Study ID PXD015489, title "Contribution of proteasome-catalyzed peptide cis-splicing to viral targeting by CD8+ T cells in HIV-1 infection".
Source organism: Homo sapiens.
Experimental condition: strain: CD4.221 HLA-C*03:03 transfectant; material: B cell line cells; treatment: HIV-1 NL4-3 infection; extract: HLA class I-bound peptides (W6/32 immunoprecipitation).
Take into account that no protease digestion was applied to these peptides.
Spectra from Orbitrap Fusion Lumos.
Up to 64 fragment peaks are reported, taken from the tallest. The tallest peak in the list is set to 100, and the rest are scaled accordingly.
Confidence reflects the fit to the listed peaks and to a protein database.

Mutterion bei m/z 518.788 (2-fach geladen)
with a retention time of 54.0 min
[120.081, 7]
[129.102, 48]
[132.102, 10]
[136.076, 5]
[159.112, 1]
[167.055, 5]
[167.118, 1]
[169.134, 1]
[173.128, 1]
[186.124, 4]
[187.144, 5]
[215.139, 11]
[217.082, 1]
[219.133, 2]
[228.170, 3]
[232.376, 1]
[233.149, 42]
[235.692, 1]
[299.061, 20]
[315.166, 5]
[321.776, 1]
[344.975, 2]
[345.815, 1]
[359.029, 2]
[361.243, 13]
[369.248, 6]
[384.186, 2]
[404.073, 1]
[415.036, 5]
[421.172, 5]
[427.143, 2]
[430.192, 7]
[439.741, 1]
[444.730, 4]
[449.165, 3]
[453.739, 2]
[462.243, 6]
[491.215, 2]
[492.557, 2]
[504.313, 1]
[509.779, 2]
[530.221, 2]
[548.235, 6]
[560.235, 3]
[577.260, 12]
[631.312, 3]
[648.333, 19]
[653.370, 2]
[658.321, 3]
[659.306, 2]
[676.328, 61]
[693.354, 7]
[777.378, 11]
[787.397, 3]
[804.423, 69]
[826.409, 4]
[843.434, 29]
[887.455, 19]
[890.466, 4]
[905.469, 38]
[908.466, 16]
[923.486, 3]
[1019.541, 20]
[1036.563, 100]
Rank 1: KGEDFVKTL
Confidence: 0.99
Calculated mass: 1035.5601 Da; Bond coverage: 8 of 8; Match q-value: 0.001; Source protein: Malate dehydrogenase, mitochondrial (MDH2, P40926); Organism: Homo sapiens; Neutral mass: 1035.561 Da; Order taken from the database: none
Ions assigned:
ion	m/z
y1	132.102
y2	233.149
y3	361.243
y8	908.466
b2	186.124
b3	315.166
b4	430.192
b5	577.260
b6	676.328
b7	804.423
b8	905.469
y2-H2O	215.139
y8-H2O	890.466
b5-NH3	560.235
b6-H2O	658.321
b6-NH3	659.306
b7-NH3	787.397
b8-H2O	887.455
b8-NH3^2	444.730
a6	648.333
precursor-H2O^2	509.779
precursor	1036.563
internal VK	228.170
internal GEDF	449.165
internal EDFV	491.215
imm(F)	120.081